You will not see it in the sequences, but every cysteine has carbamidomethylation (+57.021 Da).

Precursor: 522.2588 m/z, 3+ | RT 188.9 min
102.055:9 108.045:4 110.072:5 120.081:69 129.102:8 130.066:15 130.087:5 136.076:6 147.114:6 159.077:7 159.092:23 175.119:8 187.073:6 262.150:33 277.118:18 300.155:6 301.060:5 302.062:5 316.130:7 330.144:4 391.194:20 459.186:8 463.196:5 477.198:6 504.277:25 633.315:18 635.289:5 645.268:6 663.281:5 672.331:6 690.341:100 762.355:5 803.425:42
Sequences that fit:
* EAFEWVIGEIESR, 99%
PTMs: none
Formula: C71H105N17O23
Precursor mass error: -1.5 ppm
Explained intensity: 86%
Precursor neutral mass: 1563.755 Da
Order not fixed by the main ion series: E1-E4
Assignments:
mz,ion
102.055,a1
120.081,immonium F
159.077,internal GE-CO
159.092,immonium W
175.119,y1
187.073,internal GE
262.150,y2
277.118,internal FE
300.155,internal IGE
316.130,internal EW
330.144,b3-H2O
391.194,y3
459.186,b4-H2O
463.196,internal FEW
477.198,b4
504.277,y4
633.315,y5
645.268,b5-H2O
663.281,b5
672.331,y6-H2O
690.341,y6
803.425,y7

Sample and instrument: Protease for the digest: trypsin. Instrument: Q Exactive.